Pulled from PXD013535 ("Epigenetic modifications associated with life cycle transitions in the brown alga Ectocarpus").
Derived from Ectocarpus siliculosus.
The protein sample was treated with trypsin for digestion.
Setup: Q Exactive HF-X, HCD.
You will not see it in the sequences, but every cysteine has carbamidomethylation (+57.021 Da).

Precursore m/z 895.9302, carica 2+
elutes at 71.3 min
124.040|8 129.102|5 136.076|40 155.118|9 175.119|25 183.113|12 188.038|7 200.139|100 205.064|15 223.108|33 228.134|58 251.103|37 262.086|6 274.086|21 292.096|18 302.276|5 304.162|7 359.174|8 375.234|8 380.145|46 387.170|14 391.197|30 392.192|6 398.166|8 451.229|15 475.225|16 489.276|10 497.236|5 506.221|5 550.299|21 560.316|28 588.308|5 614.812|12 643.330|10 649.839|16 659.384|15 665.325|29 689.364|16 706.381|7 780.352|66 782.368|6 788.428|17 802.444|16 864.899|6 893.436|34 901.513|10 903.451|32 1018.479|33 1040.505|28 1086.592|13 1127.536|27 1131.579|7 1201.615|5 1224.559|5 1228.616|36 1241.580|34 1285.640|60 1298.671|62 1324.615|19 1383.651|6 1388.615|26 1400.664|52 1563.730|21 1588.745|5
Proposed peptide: NLYDGPLDDEVANSIR, 99%
Theoretical neutral mass: 1789.8483 Da | Error: -1.3 ppm | Cleavages seen: 12 of 15 | Protein: EF2, translation elongation factor 2 (EF2, D7FZQ6) | Residues: 392-407 | Protein's organism: Ectocarpus siliculosus | Cleavage: one end was not made by the enzyme | Stretches of unproven order: N1-L2, P6-L7, S14-I15
Explained peaks:
124.040|8(unassigned) 129.102|5(unassigned) 136.076|40(imm. Y) 155.118|9(unassigned) 175.119|25(y1) 183.113|12(unassigned) 188.038|7(unassigned) 200.139|100(a2) 205.064|15(unassigned) 223.108|33(unassigned) 228.134|58(b2) 251.103|37(unassigned) 262.086|6(unassigned) 274.086|21(unassigned) 292.096|18(unassigned) 302.276|5(unassigned) 304.162|7(unassigned) 359.174|8(unassigned) 375.234|8(y3) 380.145|46(unassigned) 387.170|14(unassigned) 391.197|30(b3) 392.192|6(unassigned) 398.166|8(unassigned) 451.229|15(unassigned) 475.225|16(unassigned) 489.276|10(y4) 497.236|5(unassigned) 506.221|5(b4) 550.299|21(unassigned) 560.316|28(y5) 588.308|5(unassigned) 614.812|12(y11(2+)) 643.330|10(unassigned) 649.839|16(unassigned) 659.384|15(y6) 665.325|29(unassigned) 689.364|16(unassigned) 706.381|7(unassigned) 780.352|66(unassigned) 782.368|6(y14(2+)) 788.428|17(y7) 802.444|16(unassigned) 864.899|6(unassigned) 893.436|34(unassigned) 901.513|10(unassigned) 903.451|32(y8) 1018.479|33(y9) 1040.505|28(unassigned) 1086.592|13(unassigned) 1127.536|27(unassigned) 1131.579|7(unassigned) 1201.615|5(unassigned) 1224.559|5(unassigned) 1228.616|36(y11) 1241.580|34(unassigned) 1285.640|60(y12) 1298.671|62(unassigned) 1324.615|19(unassigned) 1383.651|6(y13-17) 1388.615|26(unassigned) 1400.664|52(y13) 1563.730|21(y14) 1588.745|5(unassigned)